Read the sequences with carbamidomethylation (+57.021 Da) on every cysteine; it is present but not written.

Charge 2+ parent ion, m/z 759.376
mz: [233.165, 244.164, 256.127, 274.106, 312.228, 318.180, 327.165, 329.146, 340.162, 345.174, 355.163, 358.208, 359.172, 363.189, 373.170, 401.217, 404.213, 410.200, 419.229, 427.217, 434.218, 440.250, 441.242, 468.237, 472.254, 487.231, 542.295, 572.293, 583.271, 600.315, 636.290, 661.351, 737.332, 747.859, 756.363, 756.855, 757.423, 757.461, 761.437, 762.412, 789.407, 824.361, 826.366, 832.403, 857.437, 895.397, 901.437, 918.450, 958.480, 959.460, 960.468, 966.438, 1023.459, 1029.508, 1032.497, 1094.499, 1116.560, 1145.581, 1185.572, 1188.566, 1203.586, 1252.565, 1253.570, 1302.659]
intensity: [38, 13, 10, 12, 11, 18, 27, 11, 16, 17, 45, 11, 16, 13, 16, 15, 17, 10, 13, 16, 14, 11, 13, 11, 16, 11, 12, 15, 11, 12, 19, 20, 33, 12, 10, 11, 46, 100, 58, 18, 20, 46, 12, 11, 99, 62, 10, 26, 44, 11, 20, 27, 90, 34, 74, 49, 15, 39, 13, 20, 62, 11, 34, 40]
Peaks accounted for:
- y3, 363.19
- y4, 434.22
- y6, 661.35
- y7, 789.41
- y8, 918.45
- y9, 1032.50
- y10, 1145.58
- b3, 274.11
- b4, 373.17
- y3-H2O, 345.17
- y8-NH3, 901.44
- b4-H2O, 355.16
- b5-H2O, 468.24
- b6-NH3, 583.27
Suggested sequence: ESGVINEQNLAESK (prob. 0.70) / ESGVINEQNIAESK (prob. 0.30)
Precursor neutral mass: 1516.737 Da

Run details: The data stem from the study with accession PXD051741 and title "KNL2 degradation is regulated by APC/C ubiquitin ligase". Taxonomy: Arabidopsis thaliana. Sample conditions: extract: IgG bead affinity purification, in-gel tryptic digest. The proteins were cleaved with trypsin. Note that the instrument was maXis.